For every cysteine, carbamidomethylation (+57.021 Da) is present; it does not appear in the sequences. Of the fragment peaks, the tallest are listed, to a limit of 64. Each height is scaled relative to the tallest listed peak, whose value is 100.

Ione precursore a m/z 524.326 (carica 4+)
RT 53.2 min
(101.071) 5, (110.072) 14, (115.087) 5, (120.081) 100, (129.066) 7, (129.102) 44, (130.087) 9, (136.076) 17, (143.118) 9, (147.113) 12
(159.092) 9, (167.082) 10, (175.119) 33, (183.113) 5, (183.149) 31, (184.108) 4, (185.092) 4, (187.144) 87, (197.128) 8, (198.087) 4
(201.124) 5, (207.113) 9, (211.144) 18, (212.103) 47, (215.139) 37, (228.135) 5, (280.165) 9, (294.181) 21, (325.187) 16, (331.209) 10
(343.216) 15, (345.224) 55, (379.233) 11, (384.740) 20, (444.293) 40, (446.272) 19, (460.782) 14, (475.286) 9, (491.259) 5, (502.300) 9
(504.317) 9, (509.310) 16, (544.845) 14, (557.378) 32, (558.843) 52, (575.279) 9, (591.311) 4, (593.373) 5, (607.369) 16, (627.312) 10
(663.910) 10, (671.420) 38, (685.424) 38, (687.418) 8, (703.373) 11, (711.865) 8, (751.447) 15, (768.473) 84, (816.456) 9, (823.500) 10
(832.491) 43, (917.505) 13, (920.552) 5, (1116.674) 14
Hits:
- IKENKPLPPVPIPNLVGIR [99%]
Formula: C98H168N26O24; Calculated monoisotopic mass: 2093.2725 Da; Intensity explained: 39%; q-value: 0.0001; Protein match: Mannosyl-oligosaccharide 1,2-alpha-mannosidase IB (MAN1A2, O60476); Taxon: Homo sapiens; Order taken from the database: I1-L7, G17-I18
Annotation:
* 768.47 = y7
* 345.22 = y3
* 558.84 = b10(2+)
* 444.29 = y4
* 671.42 = y6
* 175.12 = y1
* 557.38 = y5
* 294.18 = int(PPV)
* 384.74 = y7(2+)
* 509.31 = b9(2+)
* 325.19 = int(IPN)
* 607.37 = b11(2+)
* 751.45 = y7-NH3
* 460.78 = b8(2+)
* 1116.67 = b10
* 663.91 = b12(2+)
* 823.50 = b7
* 504.32 = int(PLPPV)
* 920.55 = b8

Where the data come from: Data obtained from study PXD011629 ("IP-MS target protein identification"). Sample conditions: material: SDS-PAGE gel band of immunoprecipitate; treatment: immunoprecipitation with monoclonal antibody; extract: antibody pull-down, in-gel digest. Enzyme: trypsin. MS/MS fragmentation: HCD.